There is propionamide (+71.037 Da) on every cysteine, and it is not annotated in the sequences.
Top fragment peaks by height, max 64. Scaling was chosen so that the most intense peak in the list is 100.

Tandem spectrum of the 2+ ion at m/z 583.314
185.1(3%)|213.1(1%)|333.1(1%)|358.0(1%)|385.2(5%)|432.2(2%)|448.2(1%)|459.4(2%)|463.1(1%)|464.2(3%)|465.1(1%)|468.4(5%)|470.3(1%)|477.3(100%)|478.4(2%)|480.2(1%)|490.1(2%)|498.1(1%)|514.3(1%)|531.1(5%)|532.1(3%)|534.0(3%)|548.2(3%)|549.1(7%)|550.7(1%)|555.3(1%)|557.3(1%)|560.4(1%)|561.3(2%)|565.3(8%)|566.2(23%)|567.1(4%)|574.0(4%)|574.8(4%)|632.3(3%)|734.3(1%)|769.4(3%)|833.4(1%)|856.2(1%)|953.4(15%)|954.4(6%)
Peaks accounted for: 333.1 (y3 +GEK); 432.2 (y4 +V); 632.3 (y6 +AE); 769.4 (y7 +H); 385.2 (y7²⁺); 953.4 (y9 +PS); 477.3 (y9²⁺); 534.0 (y10²⁺ +L); 734.3 (b7); 833.4 (b8 +V); 468.4 (y9-H2O²⁺); 185.1 (a2); 954.4 (y9 M+1)
Hits:
* VLPSHAEVGEK (0.99)
Mods: none
Chemical formula: C51H84N14O17
Intensity explained: 63%
Bonds covered: 6 of 10
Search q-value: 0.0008
From protein: Msx2-interacting protein (Spen, Q62504)
Position in protein: 961-971
Measured neutral mass: 1164.613 Da

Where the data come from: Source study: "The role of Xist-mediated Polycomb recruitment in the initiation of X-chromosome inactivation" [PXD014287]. The biological material was derived from Mus musculus. The sample: strain: male embryonic stem cells, Xist-TetOP; material: differentiating embryonic stem cells; treatment: doxycycline (Xist induction); dose: 1.5 µg/ml; time: day 3 of differentiation; medium: LIF withdrawal differentiation medium (DMEM, 10% FBS); extract: Xist ChIRP pull-down, SDS-PAGE separated. Proteolysis was carried out with trypsin. The mass spectrometer used for acquisition was LTQ Orbitrap Velos. Fragment tolerance: 0.5 m/z.